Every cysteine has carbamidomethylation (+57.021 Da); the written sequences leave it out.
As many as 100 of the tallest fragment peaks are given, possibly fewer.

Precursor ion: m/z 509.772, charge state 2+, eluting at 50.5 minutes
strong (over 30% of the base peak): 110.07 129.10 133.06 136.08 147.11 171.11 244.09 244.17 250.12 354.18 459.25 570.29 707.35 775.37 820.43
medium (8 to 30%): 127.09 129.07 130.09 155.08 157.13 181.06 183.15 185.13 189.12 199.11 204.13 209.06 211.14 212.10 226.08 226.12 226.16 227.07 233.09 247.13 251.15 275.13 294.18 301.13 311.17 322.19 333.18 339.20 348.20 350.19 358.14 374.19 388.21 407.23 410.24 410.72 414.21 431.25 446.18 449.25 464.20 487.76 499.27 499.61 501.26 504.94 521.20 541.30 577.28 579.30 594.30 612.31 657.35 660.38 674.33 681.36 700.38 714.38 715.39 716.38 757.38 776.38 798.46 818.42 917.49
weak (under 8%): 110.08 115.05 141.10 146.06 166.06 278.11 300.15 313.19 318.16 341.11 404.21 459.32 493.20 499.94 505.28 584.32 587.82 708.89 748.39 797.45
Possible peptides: {"TPLHYYPK": 0.99}
Mods: none | Elemental formula: C50H71N11O12 | Matched intensity: 52% | Cleavages seen: 7 of 7 | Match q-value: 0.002 | Source protein: NADPH-dependent FMN reductase-like domain-containing protein (RvY_00454, A0A1D1UK56) | Protein's organism: Ramazzottius varieornatus | Residues whose order the peaks leave open: none
Explained peaks: 110.07 Imm-H; 129.10 y1-H2O; 130.09 y1-NH3; 136.08 Imm-Y; 147.11 y1; 171.11 a2; 183.15 internal PL-CO; 199.11 b2; 211.14 internal PL; 226.16 y2-H2O; 244.17 y2; 251.15 internal LH; 294.18 b3-H2O; 301.13 internal HY; 348.20 internal PLH; 354.18 y5(2+); 407.23 y3; 410.72 y6(2+); 414.21 internal LHY; 449.25 b4; 459.25 y7(2+); 464.20 internal HYY; 501.26 precursor-NH3(2+); 570.29 y4; 577.28 internal LHYY; 584.32 a5; 594.30 b5-H2O; 612.31 b5; 707.35 y5; 775.37 b6; 820.43 y6; 917.49 y7

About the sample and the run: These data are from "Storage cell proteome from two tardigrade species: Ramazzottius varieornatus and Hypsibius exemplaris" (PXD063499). Species in the dataset: Ramazzottius varieornatus and Hypsibius exemplaris. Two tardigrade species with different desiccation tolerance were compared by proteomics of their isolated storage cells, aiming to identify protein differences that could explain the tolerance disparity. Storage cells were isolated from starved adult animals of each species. Sample conditions: material: storage cells; treatment: starved 48 h. Digestion of the proteins employed trypsin. Tandem mass spectra were obtained on Orbitrap Exploris 480 by means of HCD fragmentation.